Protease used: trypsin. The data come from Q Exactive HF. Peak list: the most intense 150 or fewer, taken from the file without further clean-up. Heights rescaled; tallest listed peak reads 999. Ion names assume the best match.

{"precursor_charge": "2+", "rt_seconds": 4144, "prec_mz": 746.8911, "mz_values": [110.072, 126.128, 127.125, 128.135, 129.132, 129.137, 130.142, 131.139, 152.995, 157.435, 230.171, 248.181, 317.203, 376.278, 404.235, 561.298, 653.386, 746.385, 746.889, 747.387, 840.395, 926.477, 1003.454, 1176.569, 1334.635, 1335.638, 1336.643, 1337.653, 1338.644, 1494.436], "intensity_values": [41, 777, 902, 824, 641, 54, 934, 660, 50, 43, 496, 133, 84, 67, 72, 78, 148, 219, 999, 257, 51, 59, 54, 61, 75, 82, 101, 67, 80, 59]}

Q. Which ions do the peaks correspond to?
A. y1 at 376.28 | y4 at 653.39 | y7 at 926.48 | y9 at 1176.57 | b1 at 317.20 | b2 at 404.24 | b6 at 840.40 | b7 at 1003.45 | p(2+) at 746.89 | cleaved tag at 230.17 | reporter at 126.13 | reporter at 127.13 | reporter at 128.14 | reporter at 129.13 | reporter at 129.14 | reporter at 130.14 | reporter at 131.14 | p(2+)+i at 747.39

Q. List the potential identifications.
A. [+229.1629]-SSYSGEYGGK[+229.1629]
ID confidence: 0.99
Lower-ranked matches: n/a

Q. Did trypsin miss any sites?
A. No site was missed.

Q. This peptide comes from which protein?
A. Zymogen granule membrane protein 16 (Zg16, Q8K0C5), residues 24 to 33.